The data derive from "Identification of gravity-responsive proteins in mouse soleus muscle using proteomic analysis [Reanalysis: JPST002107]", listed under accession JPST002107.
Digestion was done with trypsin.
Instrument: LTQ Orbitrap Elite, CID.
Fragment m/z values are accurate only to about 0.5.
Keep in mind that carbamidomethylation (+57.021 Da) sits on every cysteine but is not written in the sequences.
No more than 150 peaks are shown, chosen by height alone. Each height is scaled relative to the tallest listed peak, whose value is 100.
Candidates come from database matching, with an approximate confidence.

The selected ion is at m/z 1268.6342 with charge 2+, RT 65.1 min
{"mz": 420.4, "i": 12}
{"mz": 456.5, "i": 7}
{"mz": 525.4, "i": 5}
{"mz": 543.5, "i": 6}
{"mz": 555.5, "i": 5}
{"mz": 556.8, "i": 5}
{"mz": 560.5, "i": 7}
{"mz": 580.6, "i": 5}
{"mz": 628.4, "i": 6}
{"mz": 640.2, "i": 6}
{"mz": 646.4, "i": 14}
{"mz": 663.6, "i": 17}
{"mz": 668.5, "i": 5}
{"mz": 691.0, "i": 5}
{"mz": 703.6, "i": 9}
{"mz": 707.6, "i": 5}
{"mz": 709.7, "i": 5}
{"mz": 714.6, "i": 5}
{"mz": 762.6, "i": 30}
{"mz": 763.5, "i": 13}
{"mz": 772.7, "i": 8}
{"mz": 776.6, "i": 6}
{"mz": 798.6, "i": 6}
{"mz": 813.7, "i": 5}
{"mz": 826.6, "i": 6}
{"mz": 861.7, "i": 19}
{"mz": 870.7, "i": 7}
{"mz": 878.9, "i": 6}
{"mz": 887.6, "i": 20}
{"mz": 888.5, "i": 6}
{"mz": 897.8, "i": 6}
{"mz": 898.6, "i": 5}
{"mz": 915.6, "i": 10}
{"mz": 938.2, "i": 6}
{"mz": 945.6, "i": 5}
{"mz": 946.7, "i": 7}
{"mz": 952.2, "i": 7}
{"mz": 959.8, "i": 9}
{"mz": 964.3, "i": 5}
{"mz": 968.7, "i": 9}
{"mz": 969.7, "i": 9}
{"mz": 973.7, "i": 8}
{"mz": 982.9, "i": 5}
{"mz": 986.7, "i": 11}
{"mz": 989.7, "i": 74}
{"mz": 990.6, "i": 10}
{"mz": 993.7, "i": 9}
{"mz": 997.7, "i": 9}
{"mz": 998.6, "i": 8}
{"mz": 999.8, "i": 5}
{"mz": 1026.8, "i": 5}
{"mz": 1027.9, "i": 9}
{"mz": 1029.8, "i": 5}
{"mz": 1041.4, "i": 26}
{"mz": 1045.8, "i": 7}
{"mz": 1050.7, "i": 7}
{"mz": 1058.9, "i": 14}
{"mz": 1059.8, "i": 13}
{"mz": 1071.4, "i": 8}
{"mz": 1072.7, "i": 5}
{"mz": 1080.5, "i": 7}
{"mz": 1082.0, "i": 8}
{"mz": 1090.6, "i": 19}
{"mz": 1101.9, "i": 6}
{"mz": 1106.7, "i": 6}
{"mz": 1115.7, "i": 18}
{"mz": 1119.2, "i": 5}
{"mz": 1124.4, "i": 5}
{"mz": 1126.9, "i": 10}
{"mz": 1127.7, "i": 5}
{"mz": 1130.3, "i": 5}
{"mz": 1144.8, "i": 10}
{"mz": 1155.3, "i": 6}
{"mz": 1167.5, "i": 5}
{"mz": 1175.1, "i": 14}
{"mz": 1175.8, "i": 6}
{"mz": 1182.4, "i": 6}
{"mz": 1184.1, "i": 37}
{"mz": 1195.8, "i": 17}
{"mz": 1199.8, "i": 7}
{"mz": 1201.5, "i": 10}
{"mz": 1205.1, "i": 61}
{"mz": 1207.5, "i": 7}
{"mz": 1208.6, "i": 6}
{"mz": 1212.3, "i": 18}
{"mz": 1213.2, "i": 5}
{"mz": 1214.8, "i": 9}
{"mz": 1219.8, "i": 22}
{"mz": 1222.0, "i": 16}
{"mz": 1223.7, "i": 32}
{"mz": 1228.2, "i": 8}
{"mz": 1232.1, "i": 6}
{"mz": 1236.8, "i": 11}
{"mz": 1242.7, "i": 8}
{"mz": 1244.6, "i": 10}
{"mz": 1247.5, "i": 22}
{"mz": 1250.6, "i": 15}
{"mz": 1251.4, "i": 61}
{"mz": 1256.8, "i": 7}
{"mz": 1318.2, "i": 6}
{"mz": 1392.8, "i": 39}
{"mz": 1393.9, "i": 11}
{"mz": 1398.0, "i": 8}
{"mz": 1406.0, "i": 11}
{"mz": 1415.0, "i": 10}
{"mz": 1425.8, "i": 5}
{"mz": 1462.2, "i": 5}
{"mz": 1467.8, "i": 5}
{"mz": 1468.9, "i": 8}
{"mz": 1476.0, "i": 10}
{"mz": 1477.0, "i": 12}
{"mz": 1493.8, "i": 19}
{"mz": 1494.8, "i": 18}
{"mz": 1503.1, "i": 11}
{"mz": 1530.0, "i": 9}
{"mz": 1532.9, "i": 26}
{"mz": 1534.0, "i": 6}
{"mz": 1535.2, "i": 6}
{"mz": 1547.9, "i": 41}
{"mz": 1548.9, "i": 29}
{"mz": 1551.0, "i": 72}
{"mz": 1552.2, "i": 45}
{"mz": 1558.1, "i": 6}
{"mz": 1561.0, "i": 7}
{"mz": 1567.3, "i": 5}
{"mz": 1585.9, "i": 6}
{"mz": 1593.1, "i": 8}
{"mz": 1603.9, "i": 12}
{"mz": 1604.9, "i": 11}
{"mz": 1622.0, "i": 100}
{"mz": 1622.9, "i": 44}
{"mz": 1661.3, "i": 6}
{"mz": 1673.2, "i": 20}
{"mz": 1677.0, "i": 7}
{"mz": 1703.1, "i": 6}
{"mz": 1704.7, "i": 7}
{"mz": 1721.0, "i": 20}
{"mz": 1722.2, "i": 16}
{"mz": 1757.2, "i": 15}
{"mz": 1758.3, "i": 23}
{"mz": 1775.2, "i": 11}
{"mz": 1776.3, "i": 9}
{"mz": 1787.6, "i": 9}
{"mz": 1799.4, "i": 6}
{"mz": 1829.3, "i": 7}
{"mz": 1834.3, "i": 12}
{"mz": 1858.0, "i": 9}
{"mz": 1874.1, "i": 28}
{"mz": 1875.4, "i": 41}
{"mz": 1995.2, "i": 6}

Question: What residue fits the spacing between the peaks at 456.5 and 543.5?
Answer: Subtraction gives 87.0, which matches the residue mass of serine (S) (87.0).

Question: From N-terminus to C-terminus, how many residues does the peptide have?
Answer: Number of residues: 23.

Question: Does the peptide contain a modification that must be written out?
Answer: No, there is none to report.

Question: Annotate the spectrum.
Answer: y3 420.4; y5 663.6; y6 762.6; y7 861.7; y8 989.7; y11 1392.8; y12 1493.8; y13 1551.0; y14 1622.0; y15 1721.0; y16 1834.3; y17^2 997.7; y18^2 1041.4; y19^2 1090.6; y20^2 1155.3; y21^2 1184.1; y22^2 1212.3; b5 456.5; b6 543.5; b7 703.6; b9 915.6; b10 986.7; b12 1144.8; b15 1547.9; b18 1874.1; b21^2 1115.7; b22^2 1195.8; y5-NH3 646.4; y13-H2O 1532.9; b6-H2O 525.4; b8-H2O 798.6; b10-H2O 968.7; a9 887.6; y6 isotope 763.5; y8 isotope 990.6; y11 isotope 1393.9; y12 isotope 1494.8; y13-H2O isotope 1534.0; b15 isotope 1548.9; y13 isotope 1552.2; y14 isotope 1622.9; y15 isotope 1722.2

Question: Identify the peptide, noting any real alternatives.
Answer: LGGEVSCLVAGTKCDKVVQDLCK - 99%

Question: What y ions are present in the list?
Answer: y3, y5, y6, y7, y8, y11, y12, y13, y14, y15, y16, y17, y18, y19, y20, y21 and y22.

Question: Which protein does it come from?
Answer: Electron transfer flavoprotein subunit alpha, mitochondrial (Etfa, Q99LC5), residues 47 to 69.